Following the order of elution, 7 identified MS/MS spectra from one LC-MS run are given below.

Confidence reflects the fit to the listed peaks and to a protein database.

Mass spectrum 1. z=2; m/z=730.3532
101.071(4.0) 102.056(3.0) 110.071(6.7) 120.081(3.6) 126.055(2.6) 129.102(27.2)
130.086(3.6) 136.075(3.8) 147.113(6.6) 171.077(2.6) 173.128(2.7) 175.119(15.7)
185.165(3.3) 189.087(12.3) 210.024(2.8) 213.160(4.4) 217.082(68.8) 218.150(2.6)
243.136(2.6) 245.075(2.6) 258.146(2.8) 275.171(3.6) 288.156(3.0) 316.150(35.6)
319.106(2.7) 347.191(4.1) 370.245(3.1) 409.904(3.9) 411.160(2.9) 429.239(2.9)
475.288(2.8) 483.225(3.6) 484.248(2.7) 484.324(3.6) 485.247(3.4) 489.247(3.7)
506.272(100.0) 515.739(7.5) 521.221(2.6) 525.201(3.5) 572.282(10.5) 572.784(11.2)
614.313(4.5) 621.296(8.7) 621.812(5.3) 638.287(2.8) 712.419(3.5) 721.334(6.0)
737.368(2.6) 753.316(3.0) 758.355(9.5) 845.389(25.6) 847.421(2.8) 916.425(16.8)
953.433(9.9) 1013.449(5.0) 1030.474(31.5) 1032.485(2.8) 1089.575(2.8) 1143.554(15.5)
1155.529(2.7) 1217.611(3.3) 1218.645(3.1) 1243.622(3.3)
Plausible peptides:
1. SEVLNASHDPYAR at M+1	near certain
Molecular formula: C62H95N19O22
From protein: Ciliary microtubule inner protein 2C (DPMN_083800, A0A9D4BIM9)
Residues the ladder does not order: S1-E2, P10-A12
Peak annotations: 506.272 -> y4, 217.082 -> b2, 316.150 -> b3, 1030.474 -> y9, 845.389 -> y7, 916.425 -> y8, 175.119 -> y1, 1143.554 -> y10, 189.087 -> a2, 572.784 -> y10(2+) 13C, 572.282 -> y10(2+), 953.433 -> b9, 758.355 -> y6, 621.296 -> y5, 515.739 -> y9(2+), 110.071 -> imm. H, 721.334 -> parent-NH3(2+), 621.812 -> y11(2+), 1013.449 -> y9-NH3, 614.313 -> b6, 213.160 -> int VL, 136.075 -> imm. Y, 489.247 -> y4-NH3, 185.165 -> int VL-CO, 102.056 -> imm. E, 288.156 -> a3, 429.239 -> b4, 411.160 -> int ASHD, 1032.485 -> b10-H2O

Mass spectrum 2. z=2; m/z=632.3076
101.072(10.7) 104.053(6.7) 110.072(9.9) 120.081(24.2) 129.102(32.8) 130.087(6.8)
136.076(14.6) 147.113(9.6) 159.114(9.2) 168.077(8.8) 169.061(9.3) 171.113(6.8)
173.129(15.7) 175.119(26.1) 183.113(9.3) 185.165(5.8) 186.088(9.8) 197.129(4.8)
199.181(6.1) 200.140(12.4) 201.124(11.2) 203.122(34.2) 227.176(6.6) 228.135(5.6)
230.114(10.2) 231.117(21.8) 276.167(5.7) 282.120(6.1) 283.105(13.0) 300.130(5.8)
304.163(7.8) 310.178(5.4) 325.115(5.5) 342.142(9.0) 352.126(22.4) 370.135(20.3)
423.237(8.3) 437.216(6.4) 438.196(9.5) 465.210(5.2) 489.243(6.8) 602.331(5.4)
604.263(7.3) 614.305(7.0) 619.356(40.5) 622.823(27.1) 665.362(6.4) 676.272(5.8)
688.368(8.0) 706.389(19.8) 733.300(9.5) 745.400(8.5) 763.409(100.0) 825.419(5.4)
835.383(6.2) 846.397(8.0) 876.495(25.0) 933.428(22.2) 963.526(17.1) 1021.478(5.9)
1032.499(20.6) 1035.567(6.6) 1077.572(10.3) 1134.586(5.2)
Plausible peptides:
1. MVVSLEDEANR at M+1	near certain
Molecular formula: C51H87N15O20S
From protein: Uncharacterized protein (DPMN_118691, A0A9D4JRB3)
Residues the ladder does not order: M1-V2, L5-D7, E8-N10
Peak annotations: 203.122 -> a2, 175.119 -> y1, 933.428 -> y8, 231.117 -> b2, 1032.499 -> y9, 846.397 -> y7, 489.243 -> y4, 104.053 -> imm. M

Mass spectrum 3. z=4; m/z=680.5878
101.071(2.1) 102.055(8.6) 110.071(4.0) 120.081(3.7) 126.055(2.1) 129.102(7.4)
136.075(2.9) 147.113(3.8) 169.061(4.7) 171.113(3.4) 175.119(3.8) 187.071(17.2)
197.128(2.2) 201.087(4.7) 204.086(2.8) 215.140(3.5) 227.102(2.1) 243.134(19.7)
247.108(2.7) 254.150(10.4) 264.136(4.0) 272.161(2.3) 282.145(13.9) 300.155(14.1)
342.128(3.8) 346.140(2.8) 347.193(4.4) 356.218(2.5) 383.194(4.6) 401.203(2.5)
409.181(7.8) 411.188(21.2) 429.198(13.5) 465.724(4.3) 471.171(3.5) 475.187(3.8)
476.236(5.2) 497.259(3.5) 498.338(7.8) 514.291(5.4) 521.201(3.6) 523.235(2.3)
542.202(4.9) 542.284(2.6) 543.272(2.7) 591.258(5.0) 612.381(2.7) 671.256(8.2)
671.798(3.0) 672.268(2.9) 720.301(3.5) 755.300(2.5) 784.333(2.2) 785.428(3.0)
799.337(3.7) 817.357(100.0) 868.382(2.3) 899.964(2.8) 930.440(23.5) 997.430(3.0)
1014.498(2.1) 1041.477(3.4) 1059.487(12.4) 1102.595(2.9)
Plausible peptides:
1. KYNHFNDGGDC[Carbamidomethyl]GLRETQINPLLR at M+2	very likely
Molecular formula: C116H181N37O37S
From protein: Large ribosomal subunit protein uL30 (DPMN_069956, A0A9D3Z553)
Residues the ladder does not order: K1-H4, N6-D7, G8-D10, C11-I18, P20-L22
Peak annotations: 102.055 -> imm. E, 498.338 -> y4, 110.071 -> imm. H, 175.119 -> y1, 120.081 -> imm. F, 785.428 -> y13(2+), 136.075 -> imm. Y, 899.964 -> y16(2+), 612.381 -> y5, 543.272 -> b4, 101.071 -> imm. Q, 1014.498 -> y18(2+)

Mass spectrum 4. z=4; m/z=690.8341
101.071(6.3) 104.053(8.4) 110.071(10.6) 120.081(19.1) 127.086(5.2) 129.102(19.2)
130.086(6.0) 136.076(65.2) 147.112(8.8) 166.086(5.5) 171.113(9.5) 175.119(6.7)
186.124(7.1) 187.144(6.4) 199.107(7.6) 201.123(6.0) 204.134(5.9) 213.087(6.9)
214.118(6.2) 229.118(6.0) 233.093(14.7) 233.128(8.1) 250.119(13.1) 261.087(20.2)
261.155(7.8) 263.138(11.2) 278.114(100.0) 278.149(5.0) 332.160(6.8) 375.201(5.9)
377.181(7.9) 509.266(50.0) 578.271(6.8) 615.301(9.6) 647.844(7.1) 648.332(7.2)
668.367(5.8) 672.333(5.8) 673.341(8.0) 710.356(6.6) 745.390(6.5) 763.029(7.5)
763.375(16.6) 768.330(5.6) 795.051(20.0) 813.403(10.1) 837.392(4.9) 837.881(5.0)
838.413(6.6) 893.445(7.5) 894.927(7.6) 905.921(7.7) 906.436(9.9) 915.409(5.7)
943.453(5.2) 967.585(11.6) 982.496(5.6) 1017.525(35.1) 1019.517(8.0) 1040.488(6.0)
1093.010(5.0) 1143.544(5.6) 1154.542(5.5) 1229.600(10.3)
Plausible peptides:
1. YNVPTGFGIHQAMNPDPYRGPWGGK at M+1	near certain
Molecular formula: C126H179N35O34S
From protein: Uncharacterized protein (DPMN_170078, A0A9D4IDY6)
Residues the ladder does not order: Y1-N2, G6-I9, Q11-M13, P15-D16, P17-W22
Peak annotations: 278.114 -> b2, 136.076 -> imm. Y, 509.266 -> y9(2+), 1017.525 -> y9, 261.087 -> b2-NH3, 795.051 -> y22(3+), 129.102 -> y1-H2O, 120.081 -> imm. F, 250.119 -> a2, 110.071 -> imm. H, 1229.600 -> y11, 615.301 -> y11(2+), 171.113 -> int GI, 147.112 -> y1, 104.053 -> imm. M, 377.181 -> b3, 261.155 -> y3, 905.921 -> y16(2+), 199.107 -> int PT, 186.124 -> y2-H2O, 213.087 -> int PD, 101.071 -> imm. Q, 214.118 -> int NV, 130.086 -> y1-NH3, 204.134 -> y2, 375.201 -> int GFGI, 672.333 -> y12(2+), 1143.544 -> y21(2+), 1093.010 -> y20(2+), 837.392 -> y15(2+)

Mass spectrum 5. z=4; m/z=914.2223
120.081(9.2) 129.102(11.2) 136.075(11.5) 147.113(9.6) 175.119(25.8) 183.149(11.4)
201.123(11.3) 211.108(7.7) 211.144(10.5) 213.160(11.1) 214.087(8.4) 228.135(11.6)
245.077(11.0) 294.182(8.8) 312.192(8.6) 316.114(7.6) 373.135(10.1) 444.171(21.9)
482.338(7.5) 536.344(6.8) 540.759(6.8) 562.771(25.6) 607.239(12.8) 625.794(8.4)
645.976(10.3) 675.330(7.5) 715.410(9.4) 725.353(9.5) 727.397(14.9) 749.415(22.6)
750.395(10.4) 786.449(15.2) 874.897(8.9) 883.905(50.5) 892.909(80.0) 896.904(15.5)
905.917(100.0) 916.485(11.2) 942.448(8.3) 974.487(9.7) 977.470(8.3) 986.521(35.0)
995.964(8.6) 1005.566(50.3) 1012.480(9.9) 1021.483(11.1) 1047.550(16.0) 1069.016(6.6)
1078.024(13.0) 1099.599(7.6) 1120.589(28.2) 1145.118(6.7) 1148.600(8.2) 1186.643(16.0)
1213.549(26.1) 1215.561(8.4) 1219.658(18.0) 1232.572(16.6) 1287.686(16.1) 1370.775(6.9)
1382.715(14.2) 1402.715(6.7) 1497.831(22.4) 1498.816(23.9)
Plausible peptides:
1. EVEQKIPEHC[Carbamidomethyl]IFASNTSALPITSIAEASIRPDK at M+2	very likely
Molecular formula: C159H259N43O53S
Residues the ladder does not order: E1-I6, P7-C10, F12-T16, S17-A18, P20-I21, A25-E26, S28-D32
Peak annotations: 986.521 -> y9, 749.415 -> y14(2+), 1497.831 -> y14, 1232.572 -> b10-H2O, 1287.686 -> y12, 1186.643 -> y11, 786.449 -> y7, 727.397 -> b6, 1078.024 -> b19(2+), 201.123 -> a2, 129.102 -> y1-H2O, 1021.483 -> b18(2+), 1012.480 -> b18-H2O(2+), 147.113 -> y1, 715.410 -> y6, 120.081 -> imm. F, 294.182 -> int PIT-H2O, 312.192 -> int PIT, 625.794 -> b10(2+), 942.448 -> b16(2+), 211.108 -> b2-H2O, 1099.599 -> y10, 1145.118 -> y22(2+), 1069.016 -> b19-H2O(2+)

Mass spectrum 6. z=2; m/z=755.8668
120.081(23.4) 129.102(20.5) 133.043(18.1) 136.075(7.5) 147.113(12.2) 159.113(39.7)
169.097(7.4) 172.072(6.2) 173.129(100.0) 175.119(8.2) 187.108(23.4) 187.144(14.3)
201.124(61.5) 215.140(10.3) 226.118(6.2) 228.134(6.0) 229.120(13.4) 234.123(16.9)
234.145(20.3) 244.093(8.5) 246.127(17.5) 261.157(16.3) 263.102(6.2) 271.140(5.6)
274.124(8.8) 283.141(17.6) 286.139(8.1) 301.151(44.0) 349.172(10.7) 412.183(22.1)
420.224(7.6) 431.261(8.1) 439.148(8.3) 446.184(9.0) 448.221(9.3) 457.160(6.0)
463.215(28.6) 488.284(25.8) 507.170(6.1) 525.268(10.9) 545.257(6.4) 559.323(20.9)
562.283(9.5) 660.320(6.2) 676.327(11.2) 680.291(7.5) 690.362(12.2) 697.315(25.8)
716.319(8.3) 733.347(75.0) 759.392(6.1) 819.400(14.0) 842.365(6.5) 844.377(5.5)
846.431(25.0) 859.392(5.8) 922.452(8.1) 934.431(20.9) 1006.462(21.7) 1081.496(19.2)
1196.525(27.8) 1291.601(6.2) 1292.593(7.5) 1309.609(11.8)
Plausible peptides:
1. SIIDFDEMAGGLNK at M+1	near certain
Molecular formula: C65H104N16O23S
From protein: Signal recognition particle 54 kDa protein (DPMN_087353, A0A9D4QW16)
Residues the ladder does not order: S1-I2, G11-L12
Peak annotations: 173.129 -> a2, 201.124 -> b2, 1196.525 -> y11, 488.284 -> y5, 120.081 -> imm. F, 559.323 -> y6, 934.431 -> y9, 129.102 -> y1-H2O, 1081.496 -> y10, 261.157 -> y2, 819.400 -> y8, 147.113 -> y1, 690.362 -> y7, 1309.609 -> y12, 431.261 -> y4, 1292.593 -> y12-NH3, 1291.601 -> y12-H2O, 507.170 -> int DFDE, 228.134 -> int GGL

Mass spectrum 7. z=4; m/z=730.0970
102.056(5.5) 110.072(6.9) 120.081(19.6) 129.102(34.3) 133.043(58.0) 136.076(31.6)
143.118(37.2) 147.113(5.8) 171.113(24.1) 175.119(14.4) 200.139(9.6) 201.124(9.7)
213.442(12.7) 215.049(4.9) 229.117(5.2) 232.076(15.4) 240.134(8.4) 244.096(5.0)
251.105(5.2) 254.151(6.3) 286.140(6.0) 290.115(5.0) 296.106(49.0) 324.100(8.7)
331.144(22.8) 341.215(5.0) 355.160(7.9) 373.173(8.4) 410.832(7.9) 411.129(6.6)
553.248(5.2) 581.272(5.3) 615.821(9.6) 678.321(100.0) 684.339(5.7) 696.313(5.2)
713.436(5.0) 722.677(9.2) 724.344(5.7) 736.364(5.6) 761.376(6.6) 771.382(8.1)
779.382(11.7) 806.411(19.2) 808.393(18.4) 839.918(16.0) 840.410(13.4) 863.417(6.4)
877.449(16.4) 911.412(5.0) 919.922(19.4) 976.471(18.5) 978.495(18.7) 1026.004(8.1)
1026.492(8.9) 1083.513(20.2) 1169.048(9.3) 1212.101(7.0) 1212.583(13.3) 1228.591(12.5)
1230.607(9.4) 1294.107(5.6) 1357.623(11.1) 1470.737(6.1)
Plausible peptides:
1. VAC[Carbamidomethyl]YSGIDVLC[Carbamidomethyl]HAIESYTAKPYNER at M+1	near certain
Molecular formula: C127H194N34O41S2
From protein: hydroxyacid-oxoacid transhydrogenase (DPMN_072414, A0A9D3Z8I2)
Residues the ladder does not order: V1-A2, S5-I7, S16-Y17, Y22-E24
Peak annotations: 678.321 -> y5, 133.043 -> imm. C(cam), 296.106 -> int C[Carbamidomethyl]Y-CO, 143.118 -> a2, 136.076 -> imm. Y, 171.113 -> b2, 331.144 -> b3, 1083.513 -> y18(2+), 919.922 -> y15(2+), 806.411 -> y6, 978.495 -> y8, 976.471 -> y16(2+), 808.393 -> y21(3+), 877.449 -> y7, 839.918 -> y14(2+), 232.076 -> int AC[Carbamidomethyl], 175.119 -> y1, 1228.591 -> y10, 779.382 -> b21(3+), 1357.623 -> y11, 201.124 -> int ID-CO, 200.139 -> int AK, 722.677 -> y18(3+), 324.100 -> int C[Carbamidomethyl]Y, 373.173 -> int SGID, 1026.004 -> y17(2+), 771.382 -> y13(2+), 1212.101 -> y21(2+), 110.072 -> imm. H, 1470.737 -> y12, 286.140 -> int GID, 684.339 -> y17(3+), 102.056 -> imm. E, 581.272 -> y4, 251.105 -> int YS, 229.117 -> int ID, 911.412 -> y15-NH3(2+)

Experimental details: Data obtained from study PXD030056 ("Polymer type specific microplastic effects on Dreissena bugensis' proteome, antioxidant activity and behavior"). Origin (species): Dreissena rostriformis bugensis. Sample details: material: digestive gland. Cleavage enzyme: trypsin. Acquired on Q Exactive HF-X.